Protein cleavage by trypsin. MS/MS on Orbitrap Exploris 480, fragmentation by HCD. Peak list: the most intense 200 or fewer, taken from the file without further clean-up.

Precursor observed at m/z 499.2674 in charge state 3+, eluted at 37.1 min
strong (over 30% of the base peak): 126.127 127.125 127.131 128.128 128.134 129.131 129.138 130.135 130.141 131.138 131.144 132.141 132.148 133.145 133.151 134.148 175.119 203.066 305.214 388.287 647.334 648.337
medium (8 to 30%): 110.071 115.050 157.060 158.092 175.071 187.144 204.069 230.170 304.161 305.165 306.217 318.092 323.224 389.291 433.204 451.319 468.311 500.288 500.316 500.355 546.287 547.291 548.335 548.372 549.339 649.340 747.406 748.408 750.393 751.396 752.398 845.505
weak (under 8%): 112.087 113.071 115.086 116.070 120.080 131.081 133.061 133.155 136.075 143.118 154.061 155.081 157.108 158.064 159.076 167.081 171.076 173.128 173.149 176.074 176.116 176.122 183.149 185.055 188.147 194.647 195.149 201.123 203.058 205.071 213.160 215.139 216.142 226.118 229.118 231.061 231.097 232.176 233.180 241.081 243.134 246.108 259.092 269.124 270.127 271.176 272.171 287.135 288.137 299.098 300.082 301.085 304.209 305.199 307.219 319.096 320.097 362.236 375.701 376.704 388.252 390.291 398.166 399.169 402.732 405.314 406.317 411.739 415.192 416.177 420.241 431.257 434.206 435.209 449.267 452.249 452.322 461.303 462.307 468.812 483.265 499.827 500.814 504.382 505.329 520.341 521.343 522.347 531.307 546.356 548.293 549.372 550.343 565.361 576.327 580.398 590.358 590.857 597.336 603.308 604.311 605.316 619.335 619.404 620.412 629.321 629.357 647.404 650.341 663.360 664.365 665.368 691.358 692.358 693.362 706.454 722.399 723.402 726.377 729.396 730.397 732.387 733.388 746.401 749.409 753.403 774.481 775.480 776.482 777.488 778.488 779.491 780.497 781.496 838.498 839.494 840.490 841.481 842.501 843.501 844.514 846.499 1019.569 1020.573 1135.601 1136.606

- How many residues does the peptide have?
  The peptide is 10 residues long.

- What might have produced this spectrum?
  SDDK[+304.2071]VTLEER, 99%

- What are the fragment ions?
  112.09 [imm R-NH3]; 126.13 [tag reporter]; 127.13 [tag reporter]; 127.13 [tag reporter]; 128.13 [tag reporter]; 128.13 [tag reporter]; 129.13 [tag reporter]; 129.14 [tag reporter]; 130.14 [tag reporter]; 130.14 [tag reporter]; 131.14 [tag reporter]; 131.14 [tag reporter]; 132.14 [tag reporter]; 132.15 [tag reporter]; 133.15 [tag reporter]; 133.15 [tag reporter]; 133.16 [tag reporter]; 134.15 [tag reporter]; 157.11 [y1-H2O+]; 158.09 [y1-NH3+]; 175.07 [a2+]; 175.12 [y1+]; 176.07 [a2+ 13C]; 176.12 [y1+ 13C]; 185.06 [b2-H2O+]; 203.07 [b2+]; 204.07 [b2+ 13C]; 205.07 [b2+ 13C2]; 287.14 [y2-NH3+]; 288.14 [y2-NH3+ 13C]; 300.08 [b3-H2O+]; 304.16 [y2+]; 305.17 [y2+ 13C]; 305.21 [cleaved tag]; 306.22 [cleaved tag 13C]; 307.22 [cleaved tag 13C2]; 318.09 [b3+]; 319.10 [b3+ 13C]; 320.10 [b3+ 13C2]; 375.70 [b4++]; 415.19 [y3-H2O+]; 416.18 [y3-NH3+]; 433.20 [y3+]; 546.29 [y4+]; 629.32 [y5-H2O+]; 647.33 [y5+]; 647.40 [internal-DK[+304.2071]V]; 663.36 [internal-DDK[+304.2071]]; 722.40 [a4+]; 732.39 [b4-H2O+]; 746.40 [y6+]; 750.39 [b4+]

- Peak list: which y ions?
  y1, y2, y3, y4, y5 and y6.

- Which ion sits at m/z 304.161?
  Ion: y2+. m/z: 304.161. Corresponds to the last 2 residues (ER), charge 1+.